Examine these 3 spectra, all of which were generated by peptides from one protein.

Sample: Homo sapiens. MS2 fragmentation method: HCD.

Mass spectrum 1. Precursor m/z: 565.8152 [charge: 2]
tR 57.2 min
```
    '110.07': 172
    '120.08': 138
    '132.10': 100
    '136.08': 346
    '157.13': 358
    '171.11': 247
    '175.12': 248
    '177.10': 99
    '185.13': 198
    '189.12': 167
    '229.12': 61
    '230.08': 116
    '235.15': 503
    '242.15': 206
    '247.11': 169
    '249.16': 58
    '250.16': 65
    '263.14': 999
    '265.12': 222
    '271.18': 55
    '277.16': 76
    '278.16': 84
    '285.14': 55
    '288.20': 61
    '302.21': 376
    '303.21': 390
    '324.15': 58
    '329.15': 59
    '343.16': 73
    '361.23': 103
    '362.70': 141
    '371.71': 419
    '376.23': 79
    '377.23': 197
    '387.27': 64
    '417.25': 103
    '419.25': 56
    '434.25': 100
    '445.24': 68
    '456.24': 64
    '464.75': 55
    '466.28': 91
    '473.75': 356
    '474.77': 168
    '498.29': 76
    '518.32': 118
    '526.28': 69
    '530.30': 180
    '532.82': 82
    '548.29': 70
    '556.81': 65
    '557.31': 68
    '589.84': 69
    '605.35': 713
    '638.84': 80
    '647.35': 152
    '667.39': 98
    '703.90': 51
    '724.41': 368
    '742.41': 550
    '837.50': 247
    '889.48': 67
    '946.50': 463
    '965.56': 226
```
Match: ALGFHSMVIR
P(correct): 99%
Alternative assignments: n/a
Annotated peaks:
- 110.07: H immonium
- 120.08: F immonium
- 157.13: a2
- 171.11: internal LG
- 175.12: y1
- 185.13: b2
- 242.15: b3
- 271.18: y2-NH3
- 285.14: internal FH
- 288.20: y2
- 362.70: y6-H2O²⁺
- 371.71: y6²⁺
- 387.27: y3
- 445.24: y7²⁺
- 464.75: y8-H2O²⁺
- 473.75: y8²⁺
- 498.29: a5
- 518.32: y4
- 526.28: b5
- 530.30: y9²⁺
- 556.81: precursor-H2O²⁺
- 557.31: precursor-H2O²⁺ 13C
- 605.35: y5
- 742.41: y6
- 889.48: y7
- 946.50: y8

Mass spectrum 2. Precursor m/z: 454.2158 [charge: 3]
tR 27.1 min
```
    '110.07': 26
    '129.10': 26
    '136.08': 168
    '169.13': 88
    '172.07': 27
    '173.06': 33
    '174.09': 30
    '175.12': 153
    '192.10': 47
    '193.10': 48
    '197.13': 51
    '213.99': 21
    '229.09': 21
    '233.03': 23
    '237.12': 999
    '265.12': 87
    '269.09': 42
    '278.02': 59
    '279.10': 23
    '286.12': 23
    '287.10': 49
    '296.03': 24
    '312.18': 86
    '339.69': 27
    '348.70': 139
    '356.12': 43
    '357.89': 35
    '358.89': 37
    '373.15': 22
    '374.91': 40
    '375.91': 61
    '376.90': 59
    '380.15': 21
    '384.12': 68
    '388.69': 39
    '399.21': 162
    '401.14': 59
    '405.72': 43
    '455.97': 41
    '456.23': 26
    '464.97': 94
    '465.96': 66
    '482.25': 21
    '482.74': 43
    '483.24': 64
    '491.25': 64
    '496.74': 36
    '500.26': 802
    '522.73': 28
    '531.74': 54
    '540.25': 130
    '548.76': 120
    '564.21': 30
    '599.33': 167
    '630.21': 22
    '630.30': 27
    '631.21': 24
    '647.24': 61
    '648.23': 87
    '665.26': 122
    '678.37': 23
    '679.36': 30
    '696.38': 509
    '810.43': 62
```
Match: TYDGNNPVTSHR
P(correct): 99%
Alternative assignments: n/a
Annotated peaks:
- 110.07: H immonium
- 136.08: Y immonium
- 169.13: internal PV-CO
- 172.07: internal GN
- 173.06: internal DG
- 175.12: y1
- 197.13: internal PV
- 229.09: internal NN
- 237.12: a2
- 265.12: b2
- 279.10: internal YD
- 286.12: internal GNN
- 287.10: internal DGN
- 312.18: y2
- 339.69: y6-H2O²⁺
- 348.70: y6²⁺
- 380.15: b3
- 399.21: y3
- 401.14: internal DGNN
- 405.72: y7²⁺
- 482.25: y4-H2O
- 482.74: y9-NH3²⁺
- 483.24: y4-NH3
- 491.25: y9²⁺
- 500.26: y4
- 540.25: y10-NH3²⁺
- 548.76: y10²⁺
- 599.33: y5
- 630.30: y11²⁺
- 647.24: b6-H2O
- 648.23: b6-NH3
- 665.26: b6
- 678.37: y6-H2O
- 679.36: y6-NH3
- 696.38: y6
- 810.43: y7

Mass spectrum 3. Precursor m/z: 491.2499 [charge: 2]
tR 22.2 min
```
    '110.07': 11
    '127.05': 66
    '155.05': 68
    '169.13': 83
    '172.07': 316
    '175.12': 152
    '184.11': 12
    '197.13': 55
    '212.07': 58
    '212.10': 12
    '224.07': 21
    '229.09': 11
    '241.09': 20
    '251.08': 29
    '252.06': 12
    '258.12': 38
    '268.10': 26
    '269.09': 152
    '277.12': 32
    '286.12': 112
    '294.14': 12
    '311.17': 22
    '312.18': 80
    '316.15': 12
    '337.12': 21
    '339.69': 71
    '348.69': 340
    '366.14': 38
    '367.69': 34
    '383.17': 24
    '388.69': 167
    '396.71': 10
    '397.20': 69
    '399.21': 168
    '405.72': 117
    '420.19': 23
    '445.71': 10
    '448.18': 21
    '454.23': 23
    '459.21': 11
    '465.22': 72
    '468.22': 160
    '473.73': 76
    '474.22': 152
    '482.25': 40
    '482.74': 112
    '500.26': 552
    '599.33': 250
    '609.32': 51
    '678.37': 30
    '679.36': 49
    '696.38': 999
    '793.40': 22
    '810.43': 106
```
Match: GNNPVTSHR
P(correct): 99%
Alternative assignments: n/a
Annotated peaks:
- 110.07: H immonium
- 155.05: b2-NH3
- 169.13: internal PV-CO
- 172.07: b2
- 175.12: y1
- 184.11: internal NP-CO
- 197.13: internal PV
- 212.10: internal NP
- 229.09: internal NN
- 258.12: a3
- 268.10: b3-H2O
- 269.09: b3-NH3
- 286.12: b3
- 311.17: internal NPV
- 312.18: y2
- 339.69: y6-H2O²⁺
- 348.69: y6²⁺
- 366.14: b4-NH3
- 383.17: b4
- 396.71: y7-H2O²⁺
- 397.20: y7-NH3²⁺
- 399.21: y3
- 405.72: y7²⁺
- 454.23: y8-NH3²⁺
- 465.22: b5-NH3
- 482.25: precursor-H2O²⁺
- 482.74: precursor-NH3²⁺
- 500.26: y4
- 599.33: y5
- 678.37: y6-H2O
- 679.36: y6-NH3
- 696.38: y6
- 793.40: y7-NH3
- 810.43: y7

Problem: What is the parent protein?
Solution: Solute carrier organic anion transporter family member 1B1 (SLCO1B1, Q9Y6L6).

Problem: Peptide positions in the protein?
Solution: TYDGNNPVTSHR (441-452), GNNPVTSHR (444-452), ALGFHSMVIR (571-580).

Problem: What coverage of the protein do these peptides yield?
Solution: Residue count: 22 covered of 691 total (3%).